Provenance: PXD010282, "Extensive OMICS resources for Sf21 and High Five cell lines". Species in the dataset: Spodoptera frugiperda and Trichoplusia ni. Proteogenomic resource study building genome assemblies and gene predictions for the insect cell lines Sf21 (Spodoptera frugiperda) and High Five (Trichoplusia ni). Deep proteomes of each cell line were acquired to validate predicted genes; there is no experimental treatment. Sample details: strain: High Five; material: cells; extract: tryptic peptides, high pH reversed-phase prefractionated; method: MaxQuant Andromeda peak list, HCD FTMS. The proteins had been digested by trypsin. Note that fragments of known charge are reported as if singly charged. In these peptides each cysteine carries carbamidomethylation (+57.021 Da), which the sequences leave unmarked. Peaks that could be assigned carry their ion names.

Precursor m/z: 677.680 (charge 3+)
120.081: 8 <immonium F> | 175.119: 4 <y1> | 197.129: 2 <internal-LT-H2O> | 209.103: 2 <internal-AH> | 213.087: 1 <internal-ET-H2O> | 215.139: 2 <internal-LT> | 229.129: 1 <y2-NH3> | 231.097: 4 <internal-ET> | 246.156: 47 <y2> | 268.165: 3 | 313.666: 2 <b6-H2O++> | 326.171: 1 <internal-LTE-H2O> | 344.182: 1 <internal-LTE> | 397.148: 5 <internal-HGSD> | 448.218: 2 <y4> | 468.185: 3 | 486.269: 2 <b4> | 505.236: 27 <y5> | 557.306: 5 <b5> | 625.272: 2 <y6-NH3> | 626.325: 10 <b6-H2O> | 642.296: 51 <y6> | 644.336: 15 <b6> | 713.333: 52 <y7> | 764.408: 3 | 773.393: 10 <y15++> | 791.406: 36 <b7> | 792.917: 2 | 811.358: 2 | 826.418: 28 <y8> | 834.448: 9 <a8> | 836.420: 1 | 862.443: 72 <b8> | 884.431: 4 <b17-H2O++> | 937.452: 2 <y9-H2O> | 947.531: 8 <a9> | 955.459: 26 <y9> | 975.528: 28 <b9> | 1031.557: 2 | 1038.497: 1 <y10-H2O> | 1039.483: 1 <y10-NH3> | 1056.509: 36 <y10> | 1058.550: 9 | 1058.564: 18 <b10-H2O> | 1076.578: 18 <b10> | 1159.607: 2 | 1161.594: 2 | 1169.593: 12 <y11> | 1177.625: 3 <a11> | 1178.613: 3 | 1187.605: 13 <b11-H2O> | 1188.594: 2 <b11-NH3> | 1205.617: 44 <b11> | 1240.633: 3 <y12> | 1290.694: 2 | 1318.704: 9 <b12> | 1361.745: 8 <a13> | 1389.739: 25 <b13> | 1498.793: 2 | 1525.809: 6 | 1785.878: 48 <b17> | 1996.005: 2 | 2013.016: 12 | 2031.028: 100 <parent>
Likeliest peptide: RETVASFALTEIAHGSDAR (99%)
Modified residues: none
Theoretical neutral mass: 2030.0181 Da
Backbone bonds with an ion: 14 of 18
Protein: Acyl-coenzyme A oxidase (LOC113508797, A0A7E5X5H0)
Location: 150-168
Precursor neutral mass: 2030.018 Da